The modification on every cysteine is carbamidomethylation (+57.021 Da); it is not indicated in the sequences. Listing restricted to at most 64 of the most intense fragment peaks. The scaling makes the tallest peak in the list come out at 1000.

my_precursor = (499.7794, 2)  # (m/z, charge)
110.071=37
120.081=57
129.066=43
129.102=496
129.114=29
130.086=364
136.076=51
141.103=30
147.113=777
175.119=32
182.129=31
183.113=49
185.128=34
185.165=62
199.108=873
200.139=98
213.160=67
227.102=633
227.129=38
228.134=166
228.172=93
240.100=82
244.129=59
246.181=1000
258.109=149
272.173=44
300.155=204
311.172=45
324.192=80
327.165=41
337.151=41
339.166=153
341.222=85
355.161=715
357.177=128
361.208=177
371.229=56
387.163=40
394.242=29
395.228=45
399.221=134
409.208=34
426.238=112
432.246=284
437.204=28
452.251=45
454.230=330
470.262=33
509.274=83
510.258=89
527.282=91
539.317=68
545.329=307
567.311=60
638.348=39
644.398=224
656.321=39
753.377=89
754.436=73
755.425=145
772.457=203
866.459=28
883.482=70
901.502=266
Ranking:
1. PEQVIADVK - secure
Modified residues: none; Backbone bonds with an ion: 8 of 8; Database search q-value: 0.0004; Organism: Cupriavidus metallidurans; Measured neutral mass: 997.544 Da; Peptide ends: one end was not made by the enzyme; Order taken from the database: none
Identified fragments: 129.102 y1-H2O, 130.086 y1-NH3, 147.113 y1, 185.128 IA internal, 185.165 VI-CO internal, 199.108 a2, 200.139 QV-CO internal, 213.160 VI internal, 227.102 b2, 228.134 QV internal, 228.172 y2-H2O, 240.100 EQ-H2O internal, 246.181 y2, 258.109 EQ internal, 300.155 IAD internal, 327.165 a3, 337.151 b3-H2O, 339.166 EQV-H2O internal, 355.161 b3, 357.177 EQV internal, 361.208 y3, 399.221 VIAD internal, 432.246 y4, 437.204 b4-NH3, 454.230 b4, 470.262 EQVI internal, 539.317 a5, 545.329 y5, 567.311 b5, 638.348 b6, 644.398 y6, 753.377 b7, 755.425 y7-NH3, 772.457 y7, 883.482 y8-H2O, 901.502 y8

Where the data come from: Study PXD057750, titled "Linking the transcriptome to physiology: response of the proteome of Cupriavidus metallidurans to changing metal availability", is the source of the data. The sample derives from Cupriavidus metallidurans CH34. Sample conditions: medium: Tris-buffered mineral salt medium with sodium gluconate. Digestion of the proteins employed trypsin. Instrument: Orbitrap Exploris 480; fragmentation: HCD.